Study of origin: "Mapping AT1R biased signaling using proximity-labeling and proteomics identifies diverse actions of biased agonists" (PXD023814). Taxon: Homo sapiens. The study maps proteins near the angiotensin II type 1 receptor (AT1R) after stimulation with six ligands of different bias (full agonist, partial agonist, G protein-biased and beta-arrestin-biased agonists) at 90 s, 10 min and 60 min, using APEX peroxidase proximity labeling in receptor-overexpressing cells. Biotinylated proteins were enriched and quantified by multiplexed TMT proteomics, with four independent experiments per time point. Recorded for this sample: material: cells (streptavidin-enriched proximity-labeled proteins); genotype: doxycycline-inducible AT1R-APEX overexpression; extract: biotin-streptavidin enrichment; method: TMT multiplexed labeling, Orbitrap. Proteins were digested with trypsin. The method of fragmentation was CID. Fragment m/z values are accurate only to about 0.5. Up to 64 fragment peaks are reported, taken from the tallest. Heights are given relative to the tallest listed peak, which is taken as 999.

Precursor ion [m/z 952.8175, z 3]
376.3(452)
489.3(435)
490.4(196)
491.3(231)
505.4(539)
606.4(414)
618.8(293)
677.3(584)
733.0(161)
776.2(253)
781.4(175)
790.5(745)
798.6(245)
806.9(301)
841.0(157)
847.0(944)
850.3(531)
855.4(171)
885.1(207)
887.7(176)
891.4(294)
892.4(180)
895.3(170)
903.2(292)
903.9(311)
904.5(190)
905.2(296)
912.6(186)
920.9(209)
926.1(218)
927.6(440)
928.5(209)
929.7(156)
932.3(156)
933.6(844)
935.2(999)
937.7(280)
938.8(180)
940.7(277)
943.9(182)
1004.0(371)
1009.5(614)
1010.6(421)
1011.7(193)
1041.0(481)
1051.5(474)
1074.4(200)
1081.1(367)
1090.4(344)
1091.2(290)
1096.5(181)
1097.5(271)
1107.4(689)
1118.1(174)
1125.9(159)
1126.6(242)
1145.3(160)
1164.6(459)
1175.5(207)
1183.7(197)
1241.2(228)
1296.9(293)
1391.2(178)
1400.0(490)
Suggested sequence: (tmt)-LEHGDGGILDLDDILC(cam)DVADDK(tmt)
Confidence: firm, 99%
PTMs: a TMT 6/10/11-plex tag on the N-terminus, carbamidomethylation on C16 and a TMT 6/10/11-plex tag on K22
Molecular formula: C116[13C]8H200N28[15N]2O44S
Share of listed intensity explained: 35%
Bonds covered: 13 of 21
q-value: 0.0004
Protein's organism: Homo sapiens
Precursor neutral mass: 2855.431 Da
Peak labels: y1 at 376.3, y2 at 491.3, y3 at 606.4, b10^2 at 618.8, y4 at 677.3, b12^2 at 733.0, b5 at 781.4, b13^2 at 790.5, b14^2 at 847.0, y6 at 891.4, y6+i at 892.4, b15^2 at 903.9, b17^2 at 1041.0, y7 at 1051.5, b18^2 at 1090.4, y18^2 at 1096.5, b19^2 at 1125.9, y8 at 1164.6, b20^2 at 1183.7, b21^2 at 1241.2